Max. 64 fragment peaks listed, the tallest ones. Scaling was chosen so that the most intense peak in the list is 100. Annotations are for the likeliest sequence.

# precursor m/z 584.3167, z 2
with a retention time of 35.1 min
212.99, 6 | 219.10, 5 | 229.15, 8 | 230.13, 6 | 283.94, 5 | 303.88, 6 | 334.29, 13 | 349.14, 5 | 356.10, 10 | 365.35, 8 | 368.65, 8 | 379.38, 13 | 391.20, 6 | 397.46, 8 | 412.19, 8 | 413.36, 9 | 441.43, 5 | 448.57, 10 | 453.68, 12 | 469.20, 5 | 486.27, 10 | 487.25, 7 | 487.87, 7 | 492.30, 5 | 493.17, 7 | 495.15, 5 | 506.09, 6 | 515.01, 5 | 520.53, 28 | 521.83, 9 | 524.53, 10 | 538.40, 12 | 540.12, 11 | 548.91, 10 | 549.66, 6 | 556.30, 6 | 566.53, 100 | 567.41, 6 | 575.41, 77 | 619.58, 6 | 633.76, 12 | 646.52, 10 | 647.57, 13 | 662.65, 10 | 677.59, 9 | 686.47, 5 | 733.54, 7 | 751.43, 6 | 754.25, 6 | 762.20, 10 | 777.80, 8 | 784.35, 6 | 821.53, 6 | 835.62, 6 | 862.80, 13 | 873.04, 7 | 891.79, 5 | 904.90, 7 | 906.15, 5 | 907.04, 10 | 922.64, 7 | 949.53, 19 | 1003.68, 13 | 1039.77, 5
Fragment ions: 662.65 y6, 862.80 y8 +SI, 949.53 y9 +S, 219.10 b2 +FA, 821.53 b8, 365.35 a4, 1003.68 b10-H2O or y10-NH3
Call: FASSISDLISK
Match confidence: very likely, 95%
Other contenders: none in contention
Modifications: none | Chemical formula: C52H86N12O18 | Precursor error: +0.5 ppm | Backbone bonds with an ion: 4 of 10 | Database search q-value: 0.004 | Order not fixed by the main ion series: F1-A2, S4-I5, S6-L8, I9-K11

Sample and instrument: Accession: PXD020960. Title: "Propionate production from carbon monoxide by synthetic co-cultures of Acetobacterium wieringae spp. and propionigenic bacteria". The study's record names Acetobacterium wieringae and Anaerotignum neopropionicum DSM 3847. Sample details: strain: Acetobacterium wieringae strain JM + Anaerotignum neopropionicum DSM 3847; material: cell pellet; treatment: carbon monoxide with 20 mM acetate; medium: basal medium with 1 mM formate, 0.1 g/L yeast extract, 20 mM acetate, CO/N2/CO2 (50:30:20) headspace; time: day 15; extract: SDS lysate, in-gel trypsin digest; fraction: gel slice 1. The protein sample was treated with trypsin for digestion. The measurements used LTQ Orbitrap as the mass spectrometer and CID for fragmentation. MS2 resolution: low (0.5 m/z tolerance).